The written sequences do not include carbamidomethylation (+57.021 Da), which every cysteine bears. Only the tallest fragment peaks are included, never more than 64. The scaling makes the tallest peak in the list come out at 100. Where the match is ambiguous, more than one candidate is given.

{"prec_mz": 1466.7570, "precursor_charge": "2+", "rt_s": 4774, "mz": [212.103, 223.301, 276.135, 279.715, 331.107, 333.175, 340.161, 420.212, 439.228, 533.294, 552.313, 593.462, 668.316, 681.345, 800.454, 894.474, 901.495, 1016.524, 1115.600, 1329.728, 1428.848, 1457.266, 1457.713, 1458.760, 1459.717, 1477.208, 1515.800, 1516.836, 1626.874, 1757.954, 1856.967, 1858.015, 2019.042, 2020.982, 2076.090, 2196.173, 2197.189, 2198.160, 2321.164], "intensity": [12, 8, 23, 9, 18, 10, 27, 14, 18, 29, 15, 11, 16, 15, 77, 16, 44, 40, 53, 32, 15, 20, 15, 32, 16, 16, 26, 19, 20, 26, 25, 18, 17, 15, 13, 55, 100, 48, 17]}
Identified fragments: y3 +GEK (333.175) | y4 +S (420.212) | y5 +L (533.294) | y8 +PGI (800.454) | y9 +T (901.495) | y10 +D (1016.524) | y11 +V (1115.600) | y13 +TI (1329.728) | y17 (1757.954) | y21 (2196.173) | b2 +FQ (276.135) | y16-H2O (1626.874) | internal PN (212.103) | internal PNQ (340.161) | internal PNQV (439.228) | internal PNQVL (552.313) | y21 isotope (2197.189)
Candidate: FQCSTLPNQVLESVTIVDTPGILSGEK
Conf.: fairly confident, 90%
Formula: C128H210N32O44S; Theoretical neutral mass: 2931.4899 Da; Error: +3.2 ppm; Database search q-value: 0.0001

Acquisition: The protein sample was treated with trypsin for digestion. Fragmentation type: HCD.